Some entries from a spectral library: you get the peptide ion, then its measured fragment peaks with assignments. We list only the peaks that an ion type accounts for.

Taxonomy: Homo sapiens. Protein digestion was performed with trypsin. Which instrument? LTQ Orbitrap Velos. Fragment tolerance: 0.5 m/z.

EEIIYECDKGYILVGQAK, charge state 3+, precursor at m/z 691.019
[
308.07(7) y6^2
346.11(7) y3
364.62(6) y7^2
403.15(73) y4
404.08(16) y4 isotope
467.21(10) b4-H2O
502.22(63) y5
503.21(22) y5 isotope
615.31(59) y6
616.25(22) y6 isotope
630.22(6) b5-H2O
648.01(17) y12^2 or y17^3
663.17(10) b11-H2O^2
672.33(13) b11^2
712.29(8) y13^2
719.73(32) b12-H2O^2
728.57(38) y7
776.24(32) b13-H2O^2
793.83(31) y14^2
826.06(100) b14-H2O^2
834.81(18) b14^2
850.63(23) y15^2
854.47(14) b15-H2O^2
863.64(5) b15^2
907.20(18) y16^2
927.75(8) b16^2
954.15(6) b17-H2O^2
1162.37(7) b10-H2O
1163.34(7) b10-NH3
1325.48(15) b11-H2O
1326.50(13) b11-H2O isotope
1438.65(10) b12-H2O
]
ID confidence: 99%

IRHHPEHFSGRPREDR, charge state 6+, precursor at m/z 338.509
[
109.99(5) imm H
270.05(2) b2
272.65(17) b4^2
324.82(100) y8^3
373.84(39) y9^3
407.15(17) b3
408.09(5) b3 isotope
454.15(12) b7^2
]
ID confidence: 90%

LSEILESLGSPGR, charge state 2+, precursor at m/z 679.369
[
200.93(14) b2
416.12(26) y4
579.30(31) y11^2
667.24(18) b6-H2O
670.60(100) precursor-H2O^2
685.33(15) b6
915.48(12) y9
942.43(20) b9
1028.66(21) y10
1183.49(35) b12
]
ID confidence: 99%